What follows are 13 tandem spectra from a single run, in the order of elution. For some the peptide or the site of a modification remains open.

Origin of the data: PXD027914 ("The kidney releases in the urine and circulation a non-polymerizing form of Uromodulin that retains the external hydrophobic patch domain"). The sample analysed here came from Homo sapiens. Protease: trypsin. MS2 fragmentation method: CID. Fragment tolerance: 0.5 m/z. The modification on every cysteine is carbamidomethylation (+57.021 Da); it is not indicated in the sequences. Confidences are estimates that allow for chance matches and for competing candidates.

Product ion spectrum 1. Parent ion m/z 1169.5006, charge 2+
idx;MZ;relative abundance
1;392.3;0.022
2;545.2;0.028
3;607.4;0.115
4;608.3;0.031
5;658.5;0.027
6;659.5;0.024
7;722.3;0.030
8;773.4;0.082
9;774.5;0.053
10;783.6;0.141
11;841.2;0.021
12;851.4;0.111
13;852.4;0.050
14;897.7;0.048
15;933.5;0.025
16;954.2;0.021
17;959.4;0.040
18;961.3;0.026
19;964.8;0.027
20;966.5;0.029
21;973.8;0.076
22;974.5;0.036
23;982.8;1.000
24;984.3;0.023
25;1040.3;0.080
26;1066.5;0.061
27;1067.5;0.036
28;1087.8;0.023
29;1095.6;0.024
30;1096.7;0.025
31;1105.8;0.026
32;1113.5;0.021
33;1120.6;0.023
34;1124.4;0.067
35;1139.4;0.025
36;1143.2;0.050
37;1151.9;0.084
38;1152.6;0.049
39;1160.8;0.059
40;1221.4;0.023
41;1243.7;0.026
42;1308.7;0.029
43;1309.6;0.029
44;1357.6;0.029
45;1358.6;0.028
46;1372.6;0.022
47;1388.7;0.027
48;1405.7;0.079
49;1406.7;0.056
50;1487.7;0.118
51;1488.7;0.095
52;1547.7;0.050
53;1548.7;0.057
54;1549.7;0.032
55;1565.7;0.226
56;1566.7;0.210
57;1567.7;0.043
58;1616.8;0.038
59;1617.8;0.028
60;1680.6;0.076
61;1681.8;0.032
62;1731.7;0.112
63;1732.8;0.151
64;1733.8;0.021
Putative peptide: VCDGILDCPGREDEN[Deamidated]NTSTGK
Confidence in the match: probable, 95%
Could also be: VCDGILDCPGREDENN[Deamidated]TSTGK - unlikely, 5%
These differ only in where the modification sits.
Modifications: deamidation on N15; Calculated mass: 2336.9849 Da; Share of listed intensity explained: 69%
Peak identities under the best match: 392.3 is y4, 545.2 is b5, 607.4 is y6, 608.3 is y6 13C, 658.5 is b6, 722.3 is y7, 773.4 is b7, 774.5 is b7 13C, 783.6 is y14 2+, 851.4 is y8, 852.4 is y8 13C, 933.5 is b8, 966.5 is y9, 982.8 is y18 2+, 1095.6 is y10, 1243.7 is b11, 1308.7 is y12, 1309.6 is y12 13C, 1372.6 is b12, 1388.7 is y13-NH3, 1405.7 is y13, 1406.7 is y13 13C, 1487.7 is b13, 1488.7 is b13 13C, 1547.7 is y14-H2O, 1548.7 is y14-NH3, 1549.7 is y14-NH3 13C, 1565.7 is y14, 1566.7 is y14 13C, 1616.8 is b14, 1617.8 is b14 13C, 1731.7 is b15

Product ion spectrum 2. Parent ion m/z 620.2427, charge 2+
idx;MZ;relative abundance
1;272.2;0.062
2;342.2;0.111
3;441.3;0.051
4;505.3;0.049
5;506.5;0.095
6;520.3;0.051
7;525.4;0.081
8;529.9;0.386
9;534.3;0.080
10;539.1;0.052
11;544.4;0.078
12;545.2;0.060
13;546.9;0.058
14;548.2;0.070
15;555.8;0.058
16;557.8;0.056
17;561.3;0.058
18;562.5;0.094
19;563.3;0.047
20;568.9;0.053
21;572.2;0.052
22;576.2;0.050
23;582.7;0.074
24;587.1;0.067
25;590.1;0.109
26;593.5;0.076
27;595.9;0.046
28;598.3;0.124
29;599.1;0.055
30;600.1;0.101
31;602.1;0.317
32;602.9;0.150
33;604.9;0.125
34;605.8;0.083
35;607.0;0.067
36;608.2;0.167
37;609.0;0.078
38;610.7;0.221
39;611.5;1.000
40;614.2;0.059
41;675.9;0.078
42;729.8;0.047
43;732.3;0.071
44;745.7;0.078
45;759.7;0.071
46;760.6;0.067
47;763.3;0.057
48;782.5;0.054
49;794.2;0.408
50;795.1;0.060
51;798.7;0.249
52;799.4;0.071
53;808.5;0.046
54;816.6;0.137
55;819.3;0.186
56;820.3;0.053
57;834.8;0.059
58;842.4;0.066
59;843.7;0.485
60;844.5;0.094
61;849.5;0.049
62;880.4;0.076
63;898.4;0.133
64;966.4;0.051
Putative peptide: GDTFSCMVGHE
Confidence in the match: confident, 99%
Modifications: only the fixed ones; Calculated mass: 1238.4696 Da; Share of listed intensity explained: 27%
Peak identities: 342.2 is y3, 441.3 is y4, 525.4 is y9-H2O 2+, 534.3 is y9 2+, 572.2 is y5, 611.5 is prec-H2O 2+, 732.3 is y6, 799.4 is b7, 819.3 is y7, 820.3 is y7 13C, 880.4 is b8-H2O, 898.4 is b8, 966.4 is y8

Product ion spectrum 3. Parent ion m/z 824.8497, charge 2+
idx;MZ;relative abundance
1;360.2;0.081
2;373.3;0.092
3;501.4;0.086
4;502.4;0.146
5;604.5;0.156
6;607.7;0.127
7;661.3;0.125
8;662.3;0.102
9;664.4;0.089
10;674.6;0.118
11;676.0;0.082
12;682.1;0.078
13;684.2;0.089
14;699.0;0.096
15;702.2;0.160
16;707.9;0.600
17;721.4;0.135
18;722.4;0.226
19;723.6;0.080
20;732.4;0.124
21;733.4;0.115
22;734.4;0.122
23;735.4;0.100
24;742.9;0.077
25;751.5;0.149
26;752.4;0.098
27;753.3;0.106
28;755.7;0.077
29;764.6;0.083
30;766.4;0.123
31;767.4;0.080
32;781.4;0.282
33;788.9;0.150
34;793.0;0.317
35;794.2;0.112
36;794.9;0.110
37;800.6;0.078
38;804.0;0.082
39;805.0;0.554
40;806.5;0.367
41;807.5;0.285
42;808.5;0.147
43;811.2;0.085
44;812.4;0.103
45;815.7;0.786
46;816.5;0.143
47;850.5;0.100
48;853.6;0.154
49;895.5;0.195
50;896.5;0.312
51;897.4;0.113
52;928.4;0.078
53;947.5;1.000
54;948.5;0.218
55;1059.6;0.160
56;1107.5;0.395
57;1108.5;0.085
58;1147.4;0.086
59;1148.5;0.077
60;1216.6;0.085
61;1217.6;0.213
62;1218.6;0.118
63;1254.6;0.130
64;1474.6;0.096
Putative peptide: FSCM[Oxidation]CPQ[Deamidated]GYQVVR
Confidence in the match: probable, 95%
Modifications: oxidation on M4 and deamidation on Q7; Calculated mass: 1647.6844 Da; Share of listed intensity explained: 39%
Peak identities: 373.3 is y3, 501.4 is y4, 664.4 is y5, 684.2 is b5-H2O, 702.2 is b5, 707.9 is y11 2+, 721.4 is y6, 751.5 is y12 2+, 815.7 is prec-H2O 2+, 850.5 is y7, 928.4 is b7, 947.5 is y8, 948.5 is y8 13C, 1107.5 is y9, 1108.5 is y9 13C, 1254.6 is y10, 1474.6 is b12

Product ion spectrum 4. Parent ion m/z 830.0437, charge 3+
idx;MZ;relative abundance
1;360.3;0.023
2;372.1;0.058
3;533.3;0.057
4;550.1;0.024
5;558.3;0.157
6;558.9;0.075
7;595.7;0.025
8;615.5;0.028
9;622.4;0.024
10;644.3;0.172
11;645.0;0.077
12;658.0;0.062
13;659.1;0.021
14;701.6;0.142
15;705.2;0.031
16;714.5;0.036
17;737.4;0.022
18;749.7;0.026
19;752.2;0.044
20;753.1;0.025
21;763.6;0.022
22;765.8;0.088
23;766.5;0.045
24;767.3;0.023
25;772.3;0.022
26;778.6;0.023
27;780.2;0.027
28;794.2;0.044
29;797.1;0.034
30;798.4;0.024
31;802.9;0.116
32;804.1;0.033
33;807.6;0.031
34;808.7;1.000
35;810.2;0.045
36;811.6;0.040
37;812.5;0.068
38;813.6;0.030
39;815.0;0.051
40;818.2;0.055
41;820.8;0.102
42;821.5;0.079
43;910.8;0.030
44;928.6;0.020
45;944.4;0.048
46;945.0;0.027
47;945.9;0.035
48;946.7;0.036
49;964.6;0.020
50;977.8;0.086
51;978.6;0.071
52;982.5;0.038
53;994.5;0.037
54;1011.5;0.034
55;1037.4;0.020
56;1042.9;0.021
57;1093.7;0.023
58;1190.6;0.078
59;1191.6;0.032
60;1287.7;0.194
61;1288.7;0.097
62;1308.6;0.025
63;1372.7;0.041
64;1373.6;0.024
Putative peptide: RQRPEVFSDNM[Oxidation]FCVGDETQR as its M+1 isotope
Confidence in the match: probable, 90%
Modifications: oxidation on M11; Calculated mass: 2486.1067 Da; Share of listed intensity explained: 15%
Peak identities: 533.3 is y4, 558.3 is b9 2+, 615.5 is b10 2+, 705.2 is y6, 765.8 is b19-H2O 3+, 766.5 is b6, 767.3 is b6 13C, 964.6 is y8, 977.8 is b16 2+, 982.5 is b8-H2O, 1372.7 is y11, 1373.6 is y11 13C

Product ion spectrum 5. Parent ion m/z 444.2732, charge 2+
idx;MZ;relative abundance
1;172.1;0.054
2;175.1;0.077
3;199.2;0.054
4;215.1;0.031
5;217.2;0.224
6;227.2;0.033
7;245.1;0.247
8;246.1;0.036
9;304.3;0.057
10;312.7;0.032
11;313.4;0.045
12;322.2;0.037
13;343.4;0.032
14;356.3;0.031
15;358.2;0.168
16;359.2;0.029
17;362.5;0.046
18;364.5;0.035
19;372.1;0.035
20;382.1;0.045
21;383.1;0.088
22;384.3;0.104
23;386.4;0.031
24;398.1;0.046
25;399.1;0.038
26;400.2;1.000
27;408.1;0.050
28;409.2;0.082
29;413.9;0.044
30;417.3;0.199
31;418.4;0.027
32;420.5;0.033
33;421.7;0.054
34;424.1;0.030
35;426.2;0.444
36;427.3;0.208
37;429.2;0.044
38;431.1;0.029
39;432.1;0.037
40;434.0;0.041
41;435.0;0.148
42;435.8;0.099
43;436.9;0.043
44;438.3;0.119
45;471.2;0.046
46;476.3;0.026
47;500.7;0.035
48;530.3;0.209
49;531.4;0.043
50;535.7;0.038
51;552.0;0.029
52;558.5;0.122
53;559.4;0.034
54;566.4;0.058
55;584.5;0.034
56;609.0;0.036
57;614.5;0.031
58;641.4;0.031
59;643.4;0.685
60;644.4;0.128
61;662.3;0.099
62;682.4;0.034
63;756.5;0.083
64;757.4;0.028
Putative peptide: MLLILER
Confidence in the match: confident, 99%
Modifications: none; Calculated mass: 886.5310 Da; Share of listed intensity explained: 54%
Peak identities: 175.1 is y1, 217.2 is a2, 227.2 is b2-H2O, 245.1 is b2, 304.3 is y2, 358.2 is b3, 359.2 is b3 13C, 400.2 is y3-NH3, 417.3 is y3, 418.4 is y3 13C, 530.3 is y4, 531.4 is y4 13C, 566.4 is b5-H2O, 584.5 is b5, 643.4 is y5, 644.4 is y5 13C, 756.5 is y6, 757.4 is y6 13C

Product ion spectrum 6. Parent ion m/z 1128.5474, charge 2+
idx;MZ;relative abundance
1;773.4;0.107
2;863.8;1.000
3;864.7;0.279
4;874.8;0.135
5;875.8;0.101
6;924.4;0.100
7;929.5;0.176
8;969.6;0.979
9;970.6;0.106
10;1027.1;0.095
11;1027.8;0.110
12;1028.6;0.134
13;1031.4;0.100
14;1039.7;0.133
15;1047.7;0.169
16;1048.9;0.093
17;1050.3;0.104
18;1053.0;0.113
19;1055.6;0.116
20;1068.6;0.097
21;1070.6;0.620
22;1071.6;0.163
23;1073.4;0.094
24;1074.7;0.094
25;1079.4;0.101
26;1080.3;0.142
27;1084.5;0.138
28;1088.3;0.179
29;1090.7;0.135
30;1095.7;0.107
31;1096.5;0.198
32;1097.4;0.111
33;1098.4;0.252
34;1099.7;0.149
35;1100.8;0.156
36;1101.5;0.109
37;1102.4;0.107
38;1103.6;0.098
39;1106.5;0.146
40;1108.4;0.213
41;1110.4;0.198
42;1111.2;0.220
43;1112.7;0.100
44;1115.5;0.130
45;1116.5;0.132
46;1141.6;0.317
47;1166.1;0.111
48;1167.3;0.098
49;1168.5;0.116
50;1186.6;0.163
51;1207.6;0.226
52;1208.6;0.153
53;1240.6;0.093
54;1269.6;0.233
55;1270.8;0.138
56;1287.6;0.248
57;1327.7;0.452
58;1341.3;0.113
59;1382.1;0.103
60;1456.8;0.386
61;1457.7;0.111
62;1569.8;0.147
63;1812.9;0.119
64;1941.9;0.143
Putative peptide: ADGTVN[Deamidated]QIEGEATPVN[Deamidated]LTEPAK
Confidence in the match: possible, 60%
Could also be: ADGTVNQ[Deamidated]IEGEATPVN[Deamidated]LTEPAK - unlikely, 30%
These differ only in where the modification sits.
Peak identities under the best match: 773.4 is y7, 929.5 is b9, 969.6 is y9, 970.6 is y9 13C, 1070.6 is y10, 1071.6 is y10 13C, 1115.5 is b11, 1141.6 is y11, 1168.5 is b12-H2O, 1186.6 is b12, 1269.6 is b13-H2O, 1287.6 is b13, 1327.7 is y13, 1456.8 is y14, 1457.7 is y14 13C, 1569.8 is y15, 1812.9 is b18 or y17, 1941.9 is b19

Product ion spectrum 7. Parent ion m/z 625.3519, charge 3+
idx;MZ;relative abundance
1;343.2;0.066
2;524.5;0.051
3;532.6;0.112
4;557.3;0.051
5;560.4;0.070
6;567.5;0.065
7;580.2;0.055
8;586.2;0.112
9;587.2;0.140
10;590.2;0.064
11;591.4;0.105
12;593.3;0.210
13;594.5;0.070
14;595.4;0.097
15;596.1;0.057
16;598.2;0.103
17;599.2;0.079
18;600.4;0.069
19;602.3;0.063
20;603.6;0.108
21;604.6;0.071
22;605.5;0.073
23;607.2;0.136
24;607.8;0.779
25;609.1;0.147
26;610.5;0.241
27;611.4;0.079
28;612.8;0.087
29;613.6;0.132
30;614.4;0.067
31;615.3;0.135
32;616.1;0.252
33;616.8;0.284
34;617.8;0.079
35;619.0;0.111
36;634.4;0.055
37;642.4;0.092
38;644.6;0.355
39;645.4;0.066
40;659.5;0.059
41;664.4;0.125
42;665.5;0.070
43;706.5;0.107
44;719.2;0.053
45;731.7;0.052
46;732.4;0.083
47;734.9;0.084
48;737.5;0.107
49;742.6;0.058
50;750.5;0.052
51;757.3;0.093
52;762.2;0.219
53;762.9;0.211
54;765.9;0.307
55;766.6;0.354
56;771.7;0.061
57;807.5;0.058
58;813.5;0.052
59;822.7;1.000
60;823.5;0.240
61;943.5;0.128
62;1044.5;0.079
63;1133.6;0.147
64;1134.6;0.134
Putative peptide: TKLGWPAGVTLDMISKR as its M+1 isotope
Confidence in the match: confident, 99%
Modifications: none; Calculated mass: 1872.0291 Da; Share of listed intensity explained: 28%
Peak identities: 343.2 is b3, 560.4 is y10 2+, 586.2 is b5, 596.1 is y11 2+, 619.0 is prec-H2O 3+, 634.4 is y5, 644.6 is y12 2+, 732.4 is y6-NH3, 737.5 is y13 2+ or b7-NH3, 742.6 is b14 2+, 765.9 is y14 2+, 822.7 is y15 2+, 1044.5 is y9-H2O

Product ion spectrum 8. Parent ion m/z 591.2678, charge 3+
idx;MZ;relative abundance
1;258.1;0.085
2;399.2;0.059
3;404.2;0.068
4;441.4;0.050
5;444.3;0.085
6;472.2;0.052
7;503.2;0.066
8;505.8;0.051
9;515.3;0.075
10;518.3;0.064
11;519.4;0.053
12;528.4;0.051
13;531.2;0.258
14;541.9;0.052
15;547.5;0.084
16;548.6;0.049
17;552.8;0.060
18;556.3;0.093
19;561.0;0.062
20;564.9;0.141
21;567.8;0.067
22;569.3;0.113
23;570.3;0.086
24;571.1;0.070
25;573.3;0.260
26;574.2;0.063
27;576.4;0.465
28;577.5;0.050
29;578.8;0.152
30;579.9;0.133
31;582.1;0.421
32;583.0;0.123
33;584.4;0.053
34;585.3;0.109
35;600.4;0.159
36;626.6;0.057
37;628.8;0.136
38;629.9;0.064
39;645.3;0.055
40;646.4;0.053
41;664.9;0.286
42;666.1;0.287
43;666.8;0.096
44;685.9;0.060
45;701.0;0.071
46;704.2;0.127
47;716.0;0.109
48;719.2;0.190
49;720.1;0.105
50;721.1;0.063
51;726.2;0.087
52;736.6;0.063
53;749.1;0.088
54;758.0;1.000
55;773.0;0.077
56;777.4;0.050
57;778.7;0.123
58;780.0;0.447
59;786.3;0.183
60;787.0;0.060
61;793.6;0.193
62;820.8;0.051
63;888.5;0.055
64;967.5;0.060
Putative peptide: WAWEAVEALEN[Deamidated]HCR
Confidence in the match: probable, 95%
Modifications: deamidation on N11; Calculated mass: 1770.7784 Da; Share of listed intensity explained: 35%
Peak identities: 258.1 is b2, 444.3 is b3, 515.3 is y8 2+, 564.9 is y9 2+, 569.3 is y4-H2O, 573.3 is b4, 574.2 is b4 13C, 585.3 is prec-H2O 3+, 600.4 is y10 2+, 664.9 is y11 2+, 716.0 is y5, 719.2 is b12 2+, 758.0 is y12 2+, 793.6 is y13 2+

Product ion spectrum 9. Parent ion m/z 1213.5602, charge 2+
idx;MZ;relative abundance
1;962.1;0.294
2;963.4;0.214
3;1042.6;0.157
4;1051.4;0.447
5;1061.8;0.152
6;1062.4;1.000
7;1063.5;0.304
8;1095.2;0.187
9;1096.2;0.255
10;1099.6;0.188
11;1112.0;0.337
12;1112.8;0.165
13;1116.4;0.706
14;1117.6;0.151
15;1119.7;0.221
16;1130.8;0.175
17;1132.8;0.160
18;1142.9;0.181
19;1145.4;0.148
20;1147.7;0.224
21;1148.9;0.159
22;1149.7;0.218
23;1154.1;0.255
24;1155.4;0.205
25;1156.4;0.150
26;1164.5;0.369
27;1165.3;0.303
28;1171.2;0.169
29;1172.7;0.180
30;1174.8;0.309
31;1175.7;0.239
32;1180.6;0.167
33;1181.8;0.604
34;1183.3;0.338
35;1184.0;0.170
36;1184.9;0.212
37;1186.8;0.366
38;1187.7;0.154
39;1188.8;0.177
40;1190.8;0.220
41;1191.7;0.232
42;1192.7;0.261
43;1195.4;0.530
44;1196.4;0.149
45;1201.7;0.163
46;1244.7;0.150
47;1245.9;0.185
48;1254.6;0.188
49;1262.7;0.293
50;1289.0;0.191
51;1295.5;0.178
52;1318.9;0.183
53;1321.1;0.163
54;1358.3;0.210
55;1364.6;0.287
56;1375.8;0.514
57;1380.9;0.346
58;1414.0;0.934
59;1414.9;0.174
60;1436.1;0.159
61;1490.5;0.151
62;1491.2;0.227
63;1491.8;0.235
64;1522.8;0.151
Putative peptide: STGKPTLYN[Deamidated]VSLIM[Oxidation]SDTASTCY
Confidence in the match: likely, 75%
Peak identities: 963.4 is b9, 1051.4 is y9, 1062.4 is b10, 1063.5 is b10 13C, 1149.7 is b11, 1164.5 is y10, 1165.3 is y10 13C, 1244.7 is b12-H2O, 1262.7 is b12, 1364.6 is y12, 1375.8 is b13, 1522.8 is b14

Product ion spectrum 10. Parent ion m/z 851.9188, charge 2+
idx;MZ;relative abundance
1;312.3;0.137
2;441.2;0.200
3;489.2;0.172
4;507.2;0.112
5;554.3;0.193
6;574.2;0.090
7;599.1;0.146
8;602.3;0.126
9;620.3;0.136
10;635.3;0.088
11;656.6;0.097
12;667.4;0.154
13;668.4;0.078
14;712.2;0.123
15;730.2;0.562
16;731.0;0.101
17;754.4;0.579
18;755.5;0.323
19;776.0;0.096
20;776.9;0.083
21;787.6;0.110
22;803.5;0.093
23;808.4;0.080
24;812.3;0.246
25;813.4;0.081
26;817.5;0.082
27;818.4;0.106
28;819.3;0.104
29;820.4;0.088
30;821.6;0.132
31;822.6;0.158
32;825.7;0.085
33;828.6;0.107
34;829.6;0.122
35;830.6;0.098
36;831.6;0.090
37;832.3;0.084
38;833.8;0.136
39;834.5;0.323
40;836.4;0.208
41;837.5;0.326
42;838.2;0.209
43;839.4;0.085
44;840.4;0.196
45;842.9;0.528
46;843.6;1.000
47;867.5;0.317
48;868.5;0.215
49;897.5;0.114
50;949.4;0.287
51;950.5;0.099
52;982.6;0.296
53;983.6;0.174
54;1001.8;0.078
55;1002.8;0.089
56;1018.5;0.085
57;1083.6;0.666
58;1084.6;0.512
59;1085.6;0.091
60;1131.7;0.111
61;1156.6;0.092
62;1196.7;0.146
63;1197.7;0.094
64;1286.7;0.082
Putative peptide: Q[Deamidated]DFN[Deamidated]ITDISLLEHR
Confidence in the match: confident, 98%
Modifications: deamidation on Q1 and deamidation on N4; Calculated mass: 1701.8210 Da; Share of listed intensity explained: 55%
Peak identities: 312.3 is y2, 441.2 is y3, 489.2 is b4-H2O, 507.2 is b4, 554.3 is y4, 602.3 is b5-H2O, 620.3 is b5, 667.4 is y5, 668.4 is y5 13C, 730.2 is y12 2+, 754.4 is y6, 755.5 is y6 13C, 787.6 is y13 2+, 818.4 is b7-H2O, 836.4 is b7, 842.9 is prec-H2O 2+, 867.5 is y7, 868.5 is y7 13C, 949.4 is b8, 950.5 is b8 13C, 982.6 is y8, 983.6 is y8 13C, 1018.5 is b9-H2O, 1083.6 is y9, 1084.6 is y9 13C, 1196.7 is y10, 1197.7 is y10 13C

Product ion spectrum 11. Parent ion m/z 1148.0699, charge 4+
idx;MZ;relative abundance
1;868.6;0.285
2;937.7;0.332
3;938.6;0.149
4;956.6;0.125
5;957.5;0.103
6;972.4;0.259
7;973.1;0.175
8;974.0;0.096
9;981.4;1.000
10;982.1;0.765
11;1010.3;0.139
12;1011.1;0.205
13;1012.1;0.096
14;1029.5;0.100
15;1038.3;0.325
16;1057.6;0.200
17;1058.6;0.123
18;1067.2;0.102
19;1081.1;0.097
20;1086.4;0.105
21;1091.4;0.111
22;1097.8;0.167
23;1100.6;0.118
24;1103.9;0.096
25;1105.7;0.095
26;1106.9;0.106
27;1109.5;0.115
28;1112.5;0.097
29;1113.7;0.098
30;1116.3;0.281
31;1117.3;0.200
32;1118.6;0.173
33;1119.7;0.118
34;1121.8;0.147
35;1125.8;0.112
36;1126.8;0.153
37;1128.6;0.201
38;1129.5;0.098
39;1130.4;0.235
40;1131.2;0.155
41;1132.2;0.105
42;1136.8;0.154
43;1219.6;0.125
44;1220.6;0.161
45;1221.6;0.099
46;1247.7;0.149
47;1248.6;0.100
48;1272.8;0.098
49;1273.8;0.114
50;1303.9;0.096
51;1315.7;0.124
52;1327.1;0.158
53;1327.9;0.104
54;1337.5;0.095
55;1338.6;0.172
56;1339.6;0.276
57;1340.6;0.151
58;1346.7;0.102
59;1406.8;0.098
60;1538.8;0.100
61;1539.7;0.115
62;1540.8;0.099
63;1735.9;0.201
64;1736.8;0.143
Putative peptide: unidentified

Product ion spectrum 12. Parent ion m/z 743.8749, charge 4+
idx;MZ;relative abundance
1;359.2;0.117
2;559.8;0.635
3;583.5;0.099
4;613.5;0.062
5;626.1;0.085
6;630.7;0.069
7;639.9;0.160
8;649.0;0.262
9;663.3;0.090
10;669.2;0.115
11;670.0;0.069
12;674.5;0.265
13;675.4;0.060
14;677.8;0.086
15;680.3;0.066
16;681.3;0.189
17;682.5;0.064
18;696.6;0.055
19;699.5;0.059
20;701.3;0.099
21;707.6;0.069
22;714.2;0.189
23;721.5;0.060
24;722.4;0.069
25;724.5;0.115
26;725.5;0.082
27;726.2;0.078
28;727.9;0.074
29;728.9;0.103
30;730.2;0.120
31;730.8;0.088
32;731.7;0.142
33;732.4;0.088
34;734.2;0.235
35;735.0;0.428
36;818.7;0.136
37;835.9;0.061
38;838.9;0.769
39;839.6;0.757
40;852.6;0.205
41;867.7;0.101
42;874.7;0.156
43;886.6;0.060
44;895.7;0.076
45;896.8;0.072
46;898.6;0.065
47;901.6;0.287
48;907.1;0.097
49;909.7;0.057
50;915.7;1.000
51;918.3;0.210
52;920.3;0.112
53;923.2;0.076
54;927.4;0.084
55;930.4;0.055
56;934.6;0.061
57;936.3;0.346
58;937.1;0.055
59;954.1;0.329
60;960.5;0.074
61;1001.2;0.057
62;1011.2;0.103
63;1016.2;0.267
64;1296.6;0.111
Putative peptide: LN[Deamidated]GSSLHLEWSAPLESGGREDLTYALR
Confidence in the match: likely, 80%
Peak identities: 359.2 is y3, 559.8 is y15 3+, 583.5 is y16 3+, 613.5 is b11 2+, 626.1 is y11 2+, 649.0 is b12 2+, 674.5 is y18 3+, 734.2 is y13 2+, 818.7 is b15 2+, 838.9 is y15 2+, 867.7 is y23 3+, 874.7 is y16 2+, 915.7 is y25 3+, 918.3 is y17 2+, 934.6 is b9-H2O, 954.1 is y26 3+, 1011.2 is y18 2+, 1296.6 is b12

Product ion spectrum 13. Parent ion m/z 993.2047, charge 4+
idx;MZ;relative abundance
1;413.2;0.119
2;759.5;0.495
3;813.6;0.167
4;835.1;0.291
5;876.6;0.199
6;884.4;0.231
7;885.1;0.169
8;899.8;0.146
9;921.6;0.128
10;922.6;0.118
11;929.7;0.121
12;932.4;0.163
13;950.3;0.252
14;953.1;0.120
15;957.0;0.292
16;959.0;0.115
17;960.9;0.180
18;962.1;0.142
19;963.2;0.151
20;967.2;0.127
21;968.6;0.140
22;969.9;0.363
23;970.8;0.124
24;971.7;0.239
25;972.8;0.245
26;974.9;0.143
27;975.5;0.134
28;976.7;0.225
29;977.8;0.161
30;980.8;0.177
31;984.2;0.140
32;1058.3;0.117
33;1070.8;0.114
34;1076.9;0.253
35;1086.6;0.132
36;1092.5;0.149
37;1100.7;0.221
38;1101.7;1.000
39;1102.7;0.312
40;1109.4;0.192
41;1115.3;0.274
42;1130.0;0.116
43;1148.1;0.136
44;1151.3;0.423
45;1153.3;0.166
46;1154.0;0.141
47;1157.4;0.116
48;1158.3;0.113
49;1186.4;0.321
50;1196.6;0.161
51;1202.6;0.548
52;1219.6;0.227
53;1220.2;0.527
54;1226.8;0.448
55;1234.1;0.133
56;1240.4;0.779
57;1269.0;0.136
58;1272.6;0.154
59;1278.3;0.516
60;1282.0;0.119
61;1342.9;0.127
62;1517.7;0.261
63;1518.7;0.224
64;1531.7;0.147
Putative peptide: HNLFDDENTAQFVHVSESFPHPGFNMSLLEN[Deamidated]HTR as its M+2 isotope
Confidence in the match: possible, 50%
Could also be: HNLFDDENTAQFVHVSESFPHPGFN[Deamidated]MSLLENHTR as its M+2 isotope - unlikely, 20%; HNLFDDENTAQFVHVSESFPHPGFNMSLLENHTR as its M+3 isotope - unlikely, 5%
The extra dalton could be deamidation or an isotope peak.
Peak identities under the best match: 413.2 is y3, 835.1 is b14 2+, 884.4 is b15 2+, 1086.6 is b9, 1101.7 is y9, 1102.7 is y9 13C, 1109.4 is b19 2+, 1157.4 is b10, 1186.4 is b31 3+, 1219.6 is y21 2+, 1226.8 is b21 2+, 1269.0 is y22 2+, 1531.7 is b13